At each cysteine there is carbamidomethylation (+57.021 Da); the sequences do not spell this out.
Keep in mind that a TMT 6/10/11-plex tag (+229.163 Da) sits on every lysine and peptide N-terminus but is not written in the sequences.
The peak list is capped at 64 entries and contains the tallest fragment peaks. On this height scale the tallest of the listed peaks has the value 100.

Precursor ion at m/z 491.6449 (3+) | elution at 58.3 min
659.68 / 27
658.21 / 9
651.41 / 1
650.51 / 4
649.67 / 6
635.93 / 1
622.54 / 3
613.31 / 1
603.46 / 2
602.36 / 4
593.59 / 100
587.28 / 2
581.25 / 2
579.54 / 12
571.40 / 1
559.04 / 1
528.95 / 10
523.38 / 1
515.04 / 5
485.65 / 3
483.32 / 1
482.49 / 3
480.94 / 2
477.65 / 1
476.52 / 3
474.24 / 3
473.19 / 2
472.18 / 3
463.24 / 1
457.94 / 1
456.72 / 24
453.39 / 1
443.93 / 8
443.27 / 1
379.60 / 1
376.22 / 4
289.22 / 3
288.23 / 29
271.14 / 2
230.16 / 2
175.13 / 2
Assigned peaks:
593.59	b7^2
288.23	y2
528.95	b6^2
443.93	b4^2
175.13	y1
587.28	y5
271.14	y2-NH3
Leading candidate: GKLEGLELR - 0.98
Modified residues: only the fixed ones; Chemical formula: C60[13C]8H119N15[15N]2O18; Precursor error: +0.0 ppm; Share of listed intensity explained: 52%; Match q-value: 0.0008; Order not fixed by the main ion series: G1-E4, G5-L6

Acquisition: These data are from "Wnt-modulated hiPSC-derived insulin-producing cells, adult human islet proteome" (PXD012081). The sample material stems from Homo sapiens. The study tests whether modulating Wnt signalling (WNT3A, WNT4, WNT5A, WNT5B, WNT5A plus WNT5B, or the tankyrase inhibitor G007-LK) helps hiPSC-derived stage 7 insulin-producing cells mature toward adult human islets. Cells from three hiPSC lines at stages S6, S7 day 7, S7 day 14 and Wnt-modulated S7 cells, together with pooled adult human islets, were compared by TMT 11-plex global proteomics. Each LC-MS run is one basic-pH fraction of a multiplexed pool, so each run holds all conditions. Sample conditions: run type: fraction series; material: hiPSC-derived pancreatic endocrine cells and adult pancreatic islets (mixed in TMT pool); extract: basic pH reversed-phase peptide fraction. Proteolytic enzyme: trypsin. Mass spectrometer: Orbitrap Fusion. Fragmentation method: CID. Low-resolution MS/MS; allow 0.5 m/z on fragment masses.